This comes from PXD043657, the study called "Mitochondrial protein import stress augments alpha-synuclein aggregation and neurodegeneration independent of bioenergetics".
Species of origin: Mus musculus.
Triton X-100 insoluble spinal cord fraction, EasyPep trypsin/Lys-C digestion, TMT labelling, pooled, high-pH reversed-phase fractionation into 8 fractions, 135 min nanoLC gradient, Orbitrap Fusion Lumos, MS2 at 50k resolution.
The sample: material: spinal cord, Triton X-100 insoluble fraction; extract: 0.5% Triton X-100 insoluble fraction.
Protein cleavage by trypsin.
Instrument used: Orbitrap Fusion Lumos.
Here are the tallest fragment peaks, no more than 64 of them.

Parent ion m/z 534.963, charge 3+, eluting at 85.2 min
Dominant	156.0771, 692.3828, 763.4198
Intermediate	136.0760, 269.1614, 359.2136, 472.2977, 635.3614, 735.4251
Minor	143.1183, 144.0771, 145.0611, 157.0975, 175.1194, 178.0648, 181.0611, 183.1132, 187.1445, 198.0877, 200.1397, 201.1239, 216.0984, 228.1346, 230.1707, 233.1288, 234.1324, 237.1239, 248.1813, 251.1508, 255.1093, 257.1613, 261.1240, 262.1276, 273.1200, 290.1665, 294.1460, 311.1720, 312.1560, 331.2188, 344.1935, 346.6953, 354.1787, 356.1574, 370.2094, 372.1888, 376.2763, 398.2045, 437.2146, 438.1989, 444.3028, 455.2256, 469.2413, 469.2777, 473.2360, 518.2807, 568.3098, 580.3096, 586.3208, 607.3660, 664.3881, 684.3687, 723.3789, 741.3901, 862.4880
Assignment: [TMT6plex]-EIYGAVGSQVTLH
Probability: 99%
Molecular formula: C69[13C]4H116N17[15N]O22
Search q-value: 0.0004
Protein: Myelin protein P0 (Mpz, P27573)
Residues: 37-49
Protein's organism: Mus musculus
Peptide ends: one end was not made by the enzyme
Labelled peaks:
ion	m/z
b4	692.38
y1	156.08
b5	763.42
b2	472.30
b1	359.21
a5	735.43
Y immonium	136.08
b3	635.36
y2	269.16
y3	370.21
a2	444.30
cleaved tag	230.17
y7	741.39
y4	469.28
a1	331.22
int SQ	216.10
int GSQ	273.12
int GSQ-H2O	255.11
a3	607.37
y5-NH3	580.31
int VT-H2O	183.11
int GS	145.06
y2-H2O	251.15
int VGSQ	372.19
b6	862.49
int VT	201.12
int SQ-H2O	198.09
a4	664.39
y7-H2O	723.38
int VG	157.10
int QV	228.13
y6	684.37
int QV-CO	200.14
y5-H2O++	290.17